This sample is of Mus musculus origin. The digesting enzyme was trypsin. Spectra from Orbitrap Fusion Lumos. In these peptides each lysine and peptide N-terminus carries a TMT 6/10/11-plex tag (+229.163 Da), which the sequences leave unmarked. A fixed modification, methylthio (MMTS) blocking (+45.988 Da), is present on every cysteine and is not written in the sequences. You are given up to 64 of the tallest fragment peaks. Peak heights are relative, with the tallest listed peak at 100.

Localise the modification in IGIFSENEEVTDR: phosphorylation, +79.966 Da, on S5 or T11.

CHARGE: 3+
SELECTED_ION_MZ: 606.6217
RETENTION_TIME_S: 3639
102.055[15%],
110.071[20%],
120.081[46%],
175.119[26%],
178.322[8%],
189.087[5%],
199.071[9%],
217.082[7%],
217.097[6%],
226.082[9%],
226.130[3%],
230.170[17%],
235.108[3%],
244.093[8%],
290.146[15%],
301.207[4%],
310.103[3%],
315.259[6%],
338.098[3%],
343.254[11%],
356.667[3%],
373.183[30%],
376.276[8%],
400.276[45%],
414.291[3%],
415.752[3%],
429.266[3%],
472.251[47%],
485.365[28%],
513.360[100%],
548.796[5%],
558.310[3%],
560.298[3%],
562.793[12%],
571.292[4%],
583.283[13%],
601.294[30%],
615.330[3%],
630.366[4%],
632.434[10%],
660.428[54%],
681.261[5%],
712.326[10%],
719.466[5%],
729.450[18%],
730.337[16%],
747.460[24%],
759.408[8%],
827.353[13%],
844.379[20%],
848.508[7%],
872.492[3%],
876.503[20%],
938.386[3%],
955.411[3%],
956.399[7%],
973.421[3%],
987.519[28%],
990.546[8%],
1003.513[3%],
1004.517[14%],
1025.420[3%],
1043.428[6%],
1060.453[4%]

Ion evidence (b5 at 747.460, b6 at 876.503 and b7 at 990.546) fits T11, not S5. The modified residue is T11: IGIFSENEEVT[Phospho]DR.

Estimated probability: 99%
Labelled peaks: 102.055 immonium E | 120.081 immonium F | 175.119 y1 | 189.087 int SE-CO | 199.071 int SE-H2O | 217.082 int SE | 217.097 int FS-H2O | 226.082 int EN-H2O | 230.170 tag ion | 235.108 int FS | 244.093 int EN | 290.146 y2 | 315.259 a1 | 343.254 b1 | 373.183 y3-H3PO4 | 400.276 b2 | 472.251 y4-H3PO4 | 485.365 a3 | 513.360 b3 | 601.294 y5-H3PO4 | 632.434 a4 | 660.428 b4 | 681.261 y5-H2O | 719.466 a5 | 729.450 b5-H2O | 730.337 y6-H3PO4 | 747.460 b5 | 844.379 y7-H3PO4 | 848.508 a6 | 876.503 b6 | 973.421 y8-H3PO4 | 990.546 b7 | 1060.453 y9-H3PO4